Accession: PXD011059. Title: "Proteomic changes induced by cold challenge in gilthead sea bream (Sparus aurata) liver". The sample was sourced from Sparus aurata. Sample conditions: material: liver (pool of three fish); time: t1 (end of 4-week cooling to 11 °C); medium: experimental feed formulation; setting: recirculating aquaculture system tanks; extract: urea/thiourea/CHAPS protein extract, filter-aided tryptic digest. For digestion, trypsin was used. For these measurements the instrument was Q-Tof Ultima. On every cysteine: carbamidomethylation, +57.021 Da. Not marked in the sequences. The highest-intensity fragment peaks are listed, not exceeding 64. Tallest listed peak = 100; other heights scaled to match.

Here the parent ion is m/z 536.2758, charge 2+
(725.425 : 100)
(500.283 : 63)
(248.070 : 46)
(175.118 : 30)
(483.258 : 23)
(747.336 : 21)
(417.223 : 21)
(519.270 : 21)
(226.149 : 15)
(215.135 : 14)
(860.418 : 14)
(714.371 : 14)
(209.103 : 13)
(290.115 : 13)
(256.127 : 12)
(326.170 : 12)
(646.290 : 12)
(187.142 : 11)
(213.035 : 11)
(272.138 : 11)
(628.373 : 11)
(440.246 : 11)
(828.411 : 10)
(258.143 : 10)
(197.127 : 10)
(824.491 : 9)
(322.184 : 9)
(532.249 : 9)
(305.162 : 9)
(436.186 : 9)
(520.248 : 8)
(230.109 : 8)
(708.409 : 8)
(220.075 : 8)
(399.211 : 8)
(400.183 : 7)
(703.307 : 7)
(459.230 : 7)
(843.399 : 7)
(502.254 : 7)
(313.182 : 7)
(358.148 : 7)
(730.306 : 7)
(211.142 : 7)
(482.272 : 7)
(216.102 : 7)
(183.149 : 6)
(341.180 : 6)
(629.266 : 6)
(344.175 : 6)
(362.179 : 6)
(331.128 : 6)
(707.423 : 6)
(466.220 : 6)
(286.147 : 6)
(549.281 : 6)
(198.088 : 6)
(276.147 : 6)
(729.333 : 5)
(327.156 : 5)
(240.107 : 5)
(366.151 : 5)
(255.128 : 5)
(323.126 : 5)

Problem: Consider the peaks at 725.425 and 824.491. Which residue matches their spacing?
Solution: Measured gap 99.066 versus residue mass 99.068: a match to valine (V).

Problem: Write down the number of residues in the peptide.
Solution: A total of 9 residues.

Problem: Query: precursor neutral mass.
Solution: Result 1070.537 Da; calc: (m/z − 1.00728) × 2.

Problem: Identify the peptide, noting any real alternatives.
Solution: SCVPKPIDR
Est. probability: 99%

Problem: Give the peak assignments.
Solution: y1 at 175.118, internal-PI-CO at 183.149, internal-VP at 197.127, internal-PI at 211.142, a2 at 220.075, b2 at 248.070, y2-H2O at 272.138, b6-H2O++ at 326.170, y4-H2O at 482.272, y4-NH3 at 483.258, y4 at 500.283, y5 at 628.373, y6-H2O at 707.423, y6-NH3 at 708.409, y6 at 725.425, y7 at 824.491

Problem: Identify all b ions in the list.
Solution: b2.

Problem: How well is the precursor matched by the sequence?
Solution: Calc. m/z 536.2844, error -16.1 ppm.

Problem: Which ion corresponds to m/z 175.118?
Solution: The annotation at m/z 175.118 is y1, which stands for the last residue (R), charge 1+.

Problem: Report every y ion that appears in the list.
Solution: y1, y4, y5, y6 and y7.